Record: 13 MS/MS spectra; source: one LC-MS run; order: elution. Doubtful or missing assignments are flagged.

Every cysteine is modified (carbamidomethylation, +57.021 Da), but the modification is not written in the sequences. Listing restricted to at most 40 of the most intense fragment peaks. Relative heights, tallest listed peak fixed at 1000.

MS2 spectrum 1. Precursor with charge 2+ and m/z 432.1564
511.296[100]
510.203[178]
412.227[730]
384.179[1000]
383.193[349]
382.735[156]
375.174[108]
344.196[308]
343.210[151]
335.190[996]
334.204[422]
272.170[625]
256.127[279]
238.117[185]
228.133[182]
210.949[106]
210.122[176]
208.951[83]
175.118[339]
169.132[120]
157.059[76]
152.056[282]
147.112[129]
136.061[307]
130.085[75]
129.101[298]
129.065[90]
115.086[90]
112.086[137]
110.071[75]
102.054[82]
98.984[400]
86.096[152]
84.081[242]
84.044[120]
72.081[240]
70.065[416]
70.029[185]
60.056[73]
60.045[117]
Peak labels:
mz,ion
175.12,y1 +R
272.17,y2 +P
510.20,y4 +AS(ph)
412.23,y4-H3PO4
511.30,y5-H3PO4
157.06,b2-H3PO4
256.13,b3-H3PO4
60.05,imm(S)
70.07,imm(P)
72.08,imm(V)
112.09,imm(R-NH3)
Top hit: S(ph)SVAS(ph)PR (prob. 0.50); SS(ph)VAS(ph)PR (prob. 0.45)
Observed mass: 862.298 Da

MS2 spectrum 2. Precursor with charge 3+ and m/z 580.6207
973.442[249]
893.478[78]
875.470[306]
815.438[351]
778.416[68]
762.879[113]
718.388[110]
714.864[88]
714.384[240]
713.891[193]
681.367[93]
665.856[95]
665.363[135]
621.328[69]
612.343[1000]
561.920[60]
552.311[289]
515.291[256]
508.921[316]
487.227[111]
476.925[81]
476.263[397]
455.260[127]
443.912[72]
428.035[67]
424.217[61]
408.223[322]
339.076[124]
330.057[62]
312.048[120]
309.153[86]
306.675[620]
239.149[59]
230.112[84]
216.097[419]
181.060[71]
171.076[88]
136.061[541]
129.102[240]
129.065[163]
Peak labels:
mz,ion
515.29,y5
612.34,y6 +P
306.68,y6^2
973.44,y9 +PPS(ph)
487.23,y9^2
762.88,y14^2
508.92,y14^3
216.10,b2 +TN
681.37,y7-H3PO4
778.42,y8-H3PO4
875.47,y9-H3PO4
665.36,y13-H3PO4^2
713.89,y14-H3PO4^2
424.22,b8-NH3^2
230.11,internal TQ
309.15,internal NPP
455.26,internal PTQK
552.31,internal PPTQK
Top hit: TNPPTQKPPS(ph)PPVSGR (prob. 0.90)
Elemental formula: C72H119N22O26P | Precursor mass error: -0.0 ppm | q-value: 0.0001 | Observed mass: 1738.840 Da

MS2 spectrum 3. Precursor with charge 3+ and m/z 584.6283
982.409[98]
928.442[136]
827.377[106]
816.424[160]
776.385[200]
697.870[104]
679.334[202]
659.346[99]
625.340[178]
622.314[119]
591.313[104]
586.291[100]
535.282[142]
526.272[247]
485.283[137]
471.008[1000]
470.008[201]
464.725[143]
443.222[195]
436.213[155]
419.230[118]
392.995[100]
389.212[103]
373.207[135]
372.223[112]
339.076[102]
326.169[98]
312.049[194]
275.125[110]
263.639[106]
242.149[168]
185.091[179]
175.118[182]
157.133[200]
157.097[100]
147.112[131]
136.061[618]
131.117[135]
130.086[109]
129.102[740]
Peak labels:
mz,ion
175.12,y1 +R
436.21,y4 +SSS
535.28,y5 +V
622.31,y6 +S
679.33,y7 +G
776.39,y8 +P
242.15,b2 +LQ
Top hit: LQKQPLTS(ph)PGSVSSSR (prob. 0.75); LQKQPLT(ph)SPGSVSSSR (prob. 0.10)
Observed mass: 1750.863 Da

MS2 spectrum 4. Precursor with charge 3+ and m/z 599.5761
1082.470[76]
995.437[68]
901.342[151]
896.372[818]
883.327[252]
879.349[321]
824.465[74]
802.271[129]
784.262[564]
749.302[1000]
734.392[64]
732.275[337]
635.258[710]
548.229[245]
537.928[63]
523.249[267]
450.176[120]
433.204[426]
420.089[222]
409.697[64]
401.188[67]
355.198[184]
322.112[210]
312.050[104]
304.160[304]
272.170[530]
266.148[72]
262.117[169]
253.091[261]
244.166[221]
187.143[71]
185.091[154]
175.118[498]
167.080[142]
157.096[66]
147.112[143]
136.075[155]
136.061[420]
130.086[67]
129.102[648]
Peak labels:
mz,ion
175.12,y1 +R
304.16,y2 +E
433.20,y3 +E
548.23,y4 +D
635.26,y5 +S
749.30,y6 +N
896.37,y7 +F
995.44,y8 +V
1082.47,y9 +S
253.09,b2 +DH
420.09,b3 +S(ph)
802.27,b7
901.34,b8 +V
732.28,y6-NH3
879.35,y7-NH3
322.11,b3-H3PO4
784.26,b7-H2O
883.33,b8-H2O
157.10,internal PS-CO
167.08,internal PS-H2O
185.09,internal PS
262.12,internal FN
Top hit: DHS(ph)PTPSVFNSDEER (prob. 0.95)
Elemental formula: C71H106N21O32P | Precursor mass error: +0.8 ppm | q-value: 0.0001 | Observed mass: 1795.706 Da

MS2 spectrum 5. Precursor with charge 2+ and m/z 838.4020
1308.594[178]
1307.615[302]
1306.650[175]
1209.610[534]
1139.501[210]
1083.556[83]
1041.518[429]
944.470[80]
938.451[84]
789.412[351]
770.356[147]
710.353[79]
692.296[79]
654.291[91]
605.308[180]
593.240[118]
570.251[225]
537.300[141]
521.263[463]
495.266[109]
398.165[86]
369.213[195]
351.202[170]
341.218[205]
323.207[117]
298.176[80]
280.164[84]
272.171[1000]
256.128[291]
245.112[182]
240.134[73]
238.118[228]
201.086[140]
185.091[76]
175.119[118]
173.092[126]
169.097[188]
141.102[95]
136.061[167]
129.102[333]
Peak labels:
mz,ion
175.12,y1 +R
272.17,y2 +P
593.24,y5 +PGS(ph)
1139.50,y11
570.25,y11^2
654.29,y13^2 +PA
169.10,b2 +AP
256.13,b3 +S
369.21,b4 +L
537.30,b6 +PA
1083.56,b12
495.27,y5-H3PO4
710.35,y8-H3PO4
944.47,y10-H3PO4
1041.52,y11-H3PO4
521.26,y11-H3PO4^2
1209.61,y13-H3PO4
605.31,y13-H3PO4^2
238.12,b3-H2O
351.20,b4-H2O
1306.65,b15-H3PO4
141.10,a2
341.22,a4
789.41,precursor-H3PO4^2
185.09,internal PS
280.16,internal PSL-H2O
298.18,internal PSL
Top hit: APSLPAPPHSGAPGS(ph)PR (prob. 0.99)
Elemental formula: C70H111N22O24P | Precursor mass error: +0.9 ppm | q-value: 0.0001 | Observed mass: 1674.789 Da

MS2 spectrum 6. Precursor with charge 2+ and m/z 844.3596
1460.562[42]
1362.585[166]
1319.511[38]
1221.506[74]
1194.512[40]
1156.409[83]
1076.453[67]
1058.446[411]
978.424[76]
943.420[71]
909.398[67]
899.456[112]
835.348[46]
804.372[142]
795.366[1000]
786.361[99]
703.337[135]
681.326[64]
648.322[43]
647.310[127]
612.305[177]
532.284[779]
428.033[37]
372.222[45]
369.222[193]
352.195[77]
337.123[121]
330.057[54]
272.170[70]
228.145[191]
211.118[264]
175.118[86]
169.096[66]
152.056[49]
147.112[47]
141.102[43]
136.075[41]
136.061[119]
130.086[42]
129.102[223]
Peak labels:
mz,ion
175.12,y1 +R
272.17,y2 +P
369.22,y3 +P
532.28,y4 +Y
647.31,y5 +D
909.40,y7 +FD
1460.56,y12
228.15,b2 +AR
612.31,b6
352.20,y3-NH3
978.42,y8-H3PO4
1362.59,y12-H3PO4
211.12,b2-NH3
681.33,b7-H3PO4
943.42,b9-H3PO4
1058.45,b10-H3PO4
1221.51,b11-H3PO4
795.37,precursor-H3PO4^2
835.35,precursor-H2O^2
141.10,internal PA-CO
169.10,internal PA
136.08,imm(Y)
Top hit: ARPATDS(ph)FDDYPPR (prob. 0.99)
Elemental formula: C70H103N20O27P | Precursor mass error: +0.4 ppm | Observed mass: 1686.705 Da

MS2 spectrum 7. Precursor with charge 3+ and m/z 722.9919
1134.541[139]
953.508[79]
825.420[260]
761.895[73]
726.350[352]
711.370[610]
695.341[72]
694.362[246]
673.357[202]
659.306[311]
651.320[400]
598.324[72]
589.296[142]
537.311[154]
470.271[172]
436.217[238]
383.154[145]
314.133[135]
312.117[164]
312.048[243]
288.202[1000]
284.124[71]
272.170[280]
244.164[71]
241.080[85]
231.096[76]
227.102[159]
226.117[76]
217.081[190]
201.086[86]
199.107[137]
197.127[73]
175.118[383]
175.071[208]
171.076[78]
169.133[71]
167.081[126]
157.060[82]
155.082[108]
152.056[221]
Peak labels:
mz,ion
175.12,y1 +R
288.20,y2 +L
589.30,y5 +EGD
726.35,y6 +H
825.42,y7 +V
953.51,y8 +K
598.32,y10^2 +EL
711.37,y12^2 +PE
761.90,y13^2 +T
175.07,b2 +SS
157.06,b2-H2O
199.11,internal TP
217.08,internal DT
227.10,internal PE
Top hit: SSSDTS(ph)TPEELKVHEGDLR (prob. 0.30); SSS(ph)DTSTPEELKVHEGDLR (prob. 0.30); SSSDT(ph)STPEELKVHEGDLR (prob. 0.15); S(ph)SSDTSTPEELKVHEGDLR (prob. 0.10)
Observed mass: 2165.954 Da

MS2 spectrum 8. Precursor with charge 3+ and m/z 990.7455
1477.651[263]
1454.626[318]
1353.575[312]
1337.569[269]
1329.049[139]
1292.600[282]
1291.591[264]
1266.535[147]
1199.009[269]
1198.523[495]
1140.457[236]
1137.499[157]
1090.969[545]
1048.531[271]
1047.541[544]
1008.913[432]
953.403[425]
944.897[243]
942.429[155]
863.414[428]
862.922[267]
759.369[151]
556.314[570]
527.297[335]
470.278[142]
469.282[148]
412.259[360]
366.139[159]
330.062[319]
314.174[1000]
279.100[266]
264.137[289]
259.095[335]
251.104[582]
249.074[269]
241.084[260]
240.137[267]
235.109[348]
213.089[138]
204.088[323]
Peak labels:
mz,ion
412.26,y4
469.28,y5 +G
556.31,y6 +S
1047.54,y10
1291.59,y12 +ED
1477.65,y14 +AD
1329.05,y23^2
314.17,b3 +VVD
953.40,y18-H3PO4^2
1090.97,y20-H3PO4^2
1198.52,y22-H3PO4^2
1337.57,y24-H3PO4^2
1292.60,y12 13C
Top hit: VVDYSQFQES(ph)DDADEDYGRDSGPPAK (prob. 0.90)
Elemental formula: C122H177N32O53P | Precursor mass error: +9.1 ppm | Observed mass: 2969.215 Da

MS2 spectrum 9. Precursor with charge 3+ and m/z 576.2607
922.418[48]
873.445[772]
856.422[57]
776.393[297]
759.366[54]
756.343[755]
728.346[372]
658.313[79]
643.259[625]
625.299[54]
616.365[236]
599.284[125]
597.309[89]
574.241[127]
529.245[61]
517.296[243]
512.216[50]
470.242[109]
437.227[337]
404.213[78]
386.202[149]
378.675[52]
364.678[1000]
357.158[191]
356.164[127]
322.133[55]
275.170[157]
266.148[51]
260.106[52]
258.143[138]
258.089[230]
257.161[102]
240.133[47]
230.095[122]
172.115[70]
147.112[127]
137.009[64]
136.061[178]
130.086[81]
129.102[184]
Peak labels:
mz,ion
147.11,y1 +K
275.17,y2 +Q
404.21,y3 +E
517.30,y4 +L
616.37,y5 +V
776.39,y6 +C
873.45,y7 +P
437.23,y7^2
574.24,b5
129.10,y1-H2O
130.09,y1-NH3
257.16,y2-H2O
258.14,y2-NH3
386.20,y3-H2O
759.37,y6-NH3
856.42,y7-NH3
643.26,b6-H3PO4
322.13,b6-H3PO4^2
756.34,b7-H3PO4
378.68,b7-H3PO4^2
230.10,internal PC-CO
258.09,internal PC
260.11,internal CV
357.16,internal PCV
470.24,internal LPCV
599.28,internal PCVLE
Top hit: MDRGNS(ph)LPCVLEQK (prob. 0.99)
Elemental formula: C67H116N21O26PS2 | Precursor mass error: +1.3 ppm | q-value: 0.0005 | Observed mass: 1725.760 Da

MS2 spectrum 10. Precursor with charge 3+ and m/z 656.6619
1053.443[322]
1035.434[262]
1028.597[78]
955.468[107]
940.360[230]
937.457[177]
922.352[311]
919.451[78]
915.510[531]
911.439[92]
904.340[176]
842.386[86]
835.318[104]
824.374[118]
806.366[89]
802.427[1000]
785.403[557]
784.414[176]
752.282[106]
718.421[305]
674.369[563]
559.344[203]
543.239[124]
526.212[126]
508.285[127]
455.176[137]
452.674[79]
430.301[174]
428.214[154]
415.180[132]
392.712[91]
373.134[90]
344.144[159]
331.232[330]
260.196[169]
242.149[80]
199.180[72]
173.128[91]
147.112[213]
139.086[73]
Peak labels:
mz,ion
147.11,y1 +K
260.20,y2 +L
331.23,y3 +A
430.30,y4 +V
559.34,y5 +E
674.37,y6 +D
802.43,y7 +Q
915.51,y8 +I
1028.60,y9 +L
752.28,b6
940.36,b8 +TS
1053.44,b9 +L
784.41,y7-H2O
785.40,y7-NH3
392.71,y7-H2O^2
428.21,b4-H3PO4
835.32,b7-H2O
842.39,b8-H3PO4
922.35,b8-H2O
955.47,b9-H3PO4
1035.43,b9-H2O
242.15,internal IQ
344.14,internal DEV
373.13,internal QDE
415.18,internal PETS
Top hit: KETS(ph)PETSLIQDEVALK (prob. 0.80); KET(ph)SPETSLIQDEVALK (prob. 0.10)
Observed mass: 1966.964 Da

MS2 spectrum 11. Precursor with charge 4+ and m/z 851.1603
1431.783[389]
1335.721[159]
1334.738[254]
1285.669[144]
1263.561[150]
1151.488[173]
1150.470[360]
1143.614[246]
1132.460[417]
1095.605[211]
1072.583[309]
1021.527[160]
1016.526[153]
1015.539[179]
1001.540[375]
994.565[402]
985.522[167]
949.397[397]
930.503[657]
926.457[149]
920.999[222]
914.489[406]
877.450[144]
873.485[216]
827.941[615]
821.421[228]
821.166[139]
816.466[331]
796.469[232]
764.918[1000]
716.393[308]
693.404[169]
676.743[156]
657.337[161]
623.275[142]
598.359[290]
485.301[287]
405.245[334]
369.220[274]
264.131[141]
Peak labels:
mz,ion
598.36,y5
796.47,y7 +PT
994.57,y9 +PT
1095.61,y10 +T
1334.74,y13 +PAA
1431.78,y14 +P
716.39,y14^2
764.92,y15^2 +P
926.46,y18^2 +VGS(ph)
949.40,b10
1150.47,b13 +GGS
1263.56,b14 +L
827.94,y17-H3PO4^2
921.00,y19-H3PO4^2
985.52,y20-H3PO4^2
1132.46,b13-H2O
Top hit: SPGAFDMSGVGGSLAESVGS(ph)PPPAATPTPTPPTRK (prob. 0.90)
Elemental formula: C144H230N39O52PS | Precursor mass error: +3.2 ppm | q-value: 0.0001 | Observed mass: 3400.612 Da

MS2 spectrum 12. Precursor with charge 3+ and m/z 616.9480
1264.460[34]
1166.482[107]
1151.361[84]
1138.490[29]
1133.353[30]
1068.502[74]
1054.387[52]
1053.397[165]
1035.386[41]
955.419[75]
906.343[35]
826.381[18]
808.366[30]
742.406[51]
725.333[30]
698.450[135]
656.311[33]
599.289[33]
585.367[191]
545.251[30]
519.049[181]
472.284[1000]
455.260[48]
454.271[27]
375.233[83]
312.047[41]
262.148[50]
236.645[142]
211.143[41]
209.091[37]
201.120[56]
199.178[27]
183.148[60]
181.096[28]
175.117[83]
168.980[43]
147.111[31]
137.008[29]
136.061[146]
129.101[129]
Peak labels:
mz,ion
175.12,y1 +R
262.15,y2 +S
375.23,y3 +L
472.28,y4 +P
236.65,y4^2
585.37,y5 +L
698.45,y6 +L
209.09,b2 +(pyro)-QP
1151.36,b10
1264.46,b11 +L
454.27,y4-H2O
455.26,y4-NH3
599.29,b6-H3PO4
656.31,b7-H3PO4
1053.40,b10-H3PO4
1133.35,b10-H2O
1166.48,b11-H3PO4
181.10,a2
183.15,internal LP-CO
201.12,internal LS
211.14,internal LP
Top hit: (pyro)-QPAS(ph)LHGS(ph)TELLPLSR (prob. 0.90); (pyro)-QPAS(ph)LHGST(ph)ELLPLSR (prob. 0.05)
Elemental formula: C74H123N21O30P2 | Precursor mass error: +0.1 ppm | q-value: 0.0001 | Observed mass: 1847.822 Da

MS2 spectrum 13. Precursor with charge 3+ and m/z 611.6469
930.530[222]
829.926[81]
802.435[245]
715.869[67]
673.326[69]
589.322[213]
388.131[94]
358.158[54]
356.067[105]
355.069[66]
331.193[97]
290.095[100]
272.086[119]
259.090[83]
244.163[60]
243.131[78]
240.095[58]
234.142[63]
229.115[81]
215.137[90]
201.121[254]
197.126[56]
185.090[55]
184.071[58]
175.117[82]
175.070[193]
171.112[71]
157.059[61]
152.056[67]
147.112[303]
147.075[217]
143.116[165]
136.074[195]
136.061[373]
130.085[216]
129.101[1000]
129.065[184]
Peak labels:
mz,ion
147.11,y1 +K
589.32,y5
802.44,y7 +NV
930.53,y8 +K
715.87,y12^2
829.93,y14^2 +DL
175.07,b2 +SS
290.10,b3 +D
673.33,b12^2
129.10,y1-H2O
130.09,y1-NH3
157.06,b2-H2O
272.09,b3-H2O
147.08,a2
358.16,internal DLE
388.13,internal EEE
Top hit: SSDLEEELKNVTNNLK (prob. 0.99)
Elemental formula: C76H129N21O31 | Precursor mass error: +1.4 ppm | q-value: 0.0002 | Observed mass: 1831.919 Da

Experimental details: The study's record names Macaca mulatta and Rattus norvegicus. The enzyme used for digestion was trypsin. Acquisition instrument: Q Exactive.